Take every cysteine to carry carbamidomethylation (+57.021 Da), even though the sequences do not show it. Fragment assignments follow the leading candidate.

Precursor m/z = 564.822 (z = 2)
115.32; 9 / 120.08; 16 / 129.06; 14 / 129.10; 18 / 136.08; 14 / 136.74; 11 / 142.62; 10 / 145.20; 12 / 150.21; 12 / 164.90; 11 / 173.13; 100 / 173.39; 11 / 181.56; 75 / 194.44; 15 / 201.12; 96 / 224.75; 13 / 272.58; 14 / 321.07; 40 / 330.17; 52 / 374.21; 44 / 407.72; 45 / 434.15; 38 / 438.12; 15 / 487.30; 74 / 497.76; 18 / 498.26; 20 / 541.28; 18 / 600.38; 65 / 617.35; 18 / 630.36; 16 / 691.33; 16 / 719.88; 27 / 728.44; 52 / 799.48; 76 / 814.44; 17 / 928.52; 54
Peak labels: {"y3": 374.21, "y4": 487.30, "y5": 600.38, "y6": 728.44, "y7": 799.48, "y8": 928.52, "b2": 201.12, "b3": 330.17, "a2": 173.13}
Peptide call: SLEAQIIQAR, firm
Modified residues: none; Calculated mass: 1127.6299 Da; Source protein: Coiled-coil and C2 domain-containing protein 1B (Cc2d1b, Q8BRN9); Precursor neutral mass: 1127.629 Da

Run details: Sample source (organism): Mus musculus. Sample details: strain: immortalized bone-marrow-derived macrophages (iBMDM); material: cells; genotype: AOAH knockout; treatment: Pam3CSK4 priming then transfected Kdo2-lipid A (double stimulation); time: 6 h priming then 24 h transfection. The enzyme used for digestion was trypsin. Acquisition details: instrument LTQ Orbitrap Elite, fragmentation HCD.